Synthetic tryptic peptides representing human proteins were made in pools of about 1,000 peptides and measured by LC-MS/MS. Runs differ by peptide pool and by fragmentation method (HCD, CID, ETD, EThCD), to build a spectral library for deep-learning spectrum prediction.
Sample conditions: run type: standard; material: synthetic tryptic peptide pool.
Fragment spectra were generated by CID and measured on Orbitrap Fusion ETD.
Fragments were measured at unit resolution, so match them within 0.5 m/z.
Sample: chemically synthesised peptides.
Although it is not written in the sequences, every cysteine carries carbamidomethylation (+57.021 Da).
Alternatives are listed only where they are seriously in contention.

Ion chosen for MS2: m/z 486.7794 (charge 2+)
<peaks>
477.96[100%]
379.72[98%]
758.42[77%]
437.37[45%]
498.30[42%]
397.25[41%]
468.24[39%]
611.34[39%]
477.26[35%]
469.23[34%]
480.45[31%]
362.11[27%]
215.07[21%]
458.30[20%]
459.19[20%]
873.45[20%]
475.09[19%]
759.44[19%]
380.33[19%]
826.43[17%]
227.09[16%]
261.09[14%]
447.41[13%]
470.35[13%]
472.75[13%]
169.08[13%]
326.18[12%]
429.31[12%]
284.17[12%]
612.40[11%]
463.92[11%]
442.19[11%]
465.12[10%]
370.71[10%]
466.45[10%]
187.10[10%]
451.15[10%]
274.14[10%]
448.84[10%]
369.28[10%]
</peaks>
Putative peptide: VDFLTLHK
Match confidence: very strong, 99%
Mods: none; Mass error: +0.2 ppm; Intensity explained: 60%; Order taken from the database: none
Peak assignments: 187.10 (a2) | 215.07 (b2) | 284.17 (y2) | 362.11 (b3) | 379.72 (y6++) | 397.25 (y3) | 437.37 (y7++) | 475.09 (b4) | 477.96 (parent-H2O++) | 498.30 (y4) | 611.34 (y5) | 612.40 (y5 13C) | 758.42 (y6) | 759.44 (y6 13C) | 826.43 (b7) | 873.45 (y7)